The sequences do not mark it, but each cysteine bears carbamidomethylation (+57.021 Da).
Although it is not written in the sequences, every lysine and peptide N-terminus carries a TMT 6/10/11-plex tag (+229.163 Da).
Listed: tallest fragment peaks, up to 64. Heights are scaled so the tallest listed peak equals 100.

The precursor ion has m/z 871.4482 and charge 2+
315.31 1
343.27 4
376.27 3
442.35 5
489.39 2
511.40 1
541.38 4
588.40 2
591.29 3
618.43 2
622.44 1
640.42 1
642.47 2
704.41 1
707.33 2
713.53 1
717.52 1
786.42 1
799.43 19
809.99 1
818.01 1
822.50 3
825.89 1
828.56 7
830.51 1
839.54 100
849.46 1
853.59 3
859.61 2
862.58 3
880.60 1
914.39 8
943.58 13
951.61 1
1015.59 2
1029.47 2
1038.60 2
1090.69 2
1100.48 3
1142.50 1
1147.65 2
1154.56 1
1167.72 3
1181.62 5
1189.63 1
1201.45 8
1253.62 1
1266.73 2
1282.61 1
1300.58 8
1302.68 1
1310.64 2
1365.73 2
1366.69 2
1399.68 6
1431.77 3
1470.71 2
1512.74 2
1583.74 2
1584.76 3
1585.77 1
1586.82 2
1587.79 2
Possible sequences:
#1 LVVTADDFGYCPR | 90%
Chemical formula: C75[13C]4H121N18[15N]O23S; Precursor error: +6.3 ppm; Share of listed intensity explained: 35%; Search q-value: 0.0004; From protein: Carbohydrate deacetylase (YDJC, A8MPS7); Protein positions: 8-20; Organism: Homo sapiens; Residues whose order the peaks leave open: A5-D6, Y10-C11, P12-R13
Peak annotations:
m/z 343.27: b1
m/z 442.35: b2
m/z 541.38: b3
m/z 642.47: b4
m/z 799.43: y6
m/z 828.56: b6
m/z 862.58: precursor-H2O^2
m/z 914.39: y7
m/z 943.58: b7
m/z 1090.69: b8
m/z 1100.48: y9
m/z 1147.65: b9
m/z 1201.45: y10
m/z 1300.58: y11
m/z 1399.68: y12
m/z 1470.71: b11

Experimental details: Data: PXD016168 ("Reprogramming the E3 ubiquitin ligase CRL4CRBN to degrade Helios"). The analysed material came from Homo sapiens. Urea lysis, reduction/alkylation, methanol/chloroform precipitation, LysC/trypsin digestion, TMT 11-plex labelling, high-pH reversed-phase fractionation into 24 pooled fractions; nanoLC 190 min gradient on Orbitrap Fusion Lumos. Sample details: run type: fraction series; strain: Jurkat; material: cells; health: T-cell acute lymphoblastic leukemia cell line; time: 4 hours; tmt channels: vehicle (DMSO) x3, ALV1 1 µM, ALV2 1 µM; fraction: 3. Proteins were cut into peptides with trypsin. Spectra were recorded on Orbitrap Fusion Lumos using CID fragmentation. Fragment tolerance: 0.5 m/z.